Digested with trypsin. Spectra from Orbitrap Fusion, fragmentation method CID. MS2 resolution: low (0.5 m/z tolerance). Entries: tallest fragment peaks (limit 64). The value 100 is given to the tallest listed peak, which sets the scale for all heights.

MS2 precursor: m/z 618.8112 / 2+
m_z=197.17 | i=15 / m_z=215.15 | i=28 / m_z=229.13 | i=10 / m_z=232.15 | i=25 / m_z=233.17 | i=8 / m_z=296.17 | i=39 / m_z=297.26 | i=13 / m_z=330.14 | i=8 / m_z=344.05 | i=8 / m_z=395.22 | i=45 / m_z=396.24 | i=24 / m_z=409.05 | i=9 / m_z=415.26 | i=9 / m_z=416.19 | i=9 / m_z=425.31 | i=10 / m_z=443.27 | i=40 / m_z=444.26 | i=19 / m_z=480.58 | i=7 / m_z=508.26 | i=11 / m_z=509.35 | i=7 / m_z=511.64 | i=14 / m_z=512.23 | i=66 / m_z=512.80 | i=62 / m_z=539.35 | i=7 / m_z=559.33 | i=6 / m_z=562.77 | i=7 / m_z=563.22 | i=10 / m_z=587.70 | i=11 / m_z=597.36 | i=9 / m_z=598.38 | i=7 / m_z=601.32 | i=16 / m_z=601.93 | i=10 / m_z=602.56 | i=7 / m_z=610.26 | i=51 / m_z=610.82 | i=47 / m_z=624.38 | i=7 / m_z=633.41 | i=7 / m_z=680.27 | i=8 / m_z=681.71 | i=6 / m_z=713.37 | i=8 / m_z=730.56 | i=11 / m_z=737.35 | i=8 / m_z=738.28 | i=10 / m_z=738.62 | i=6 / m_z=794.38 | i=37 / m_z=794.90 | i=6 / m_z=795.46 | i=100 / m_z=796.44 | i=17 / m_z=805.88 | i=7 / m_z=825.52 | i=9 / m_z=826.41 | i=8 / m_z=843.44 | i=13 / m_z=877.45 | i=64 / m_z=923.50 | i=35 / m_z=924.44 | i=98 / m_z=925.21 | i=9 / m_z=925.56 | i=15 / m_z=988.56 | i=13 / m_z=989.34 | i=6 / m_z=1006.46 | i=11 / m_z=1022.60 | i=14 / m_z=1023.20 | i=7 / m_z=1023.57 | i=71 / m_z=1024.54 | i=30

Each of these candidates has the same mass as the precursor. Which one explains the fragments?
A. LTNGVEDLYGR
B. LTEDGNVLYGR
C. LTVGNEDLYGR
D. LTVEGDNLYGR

D

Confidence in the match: 0.99
Fragment assignments: 197.17 b2-H2O+, 215.15 b2+, 232.15 y2+, 296.17 b3-H2O+, 395.22 y3+, 415.26 a4+, 425.31 b4-H2O+, 443.27 b4+, 508.26 y4+, 512.23 y9++, 597.36 b6-H2O+, 737.35 y6+, 794.38 y7+, 923.50 y8+, 988.56 b9-NH3+, 1022.60 y9+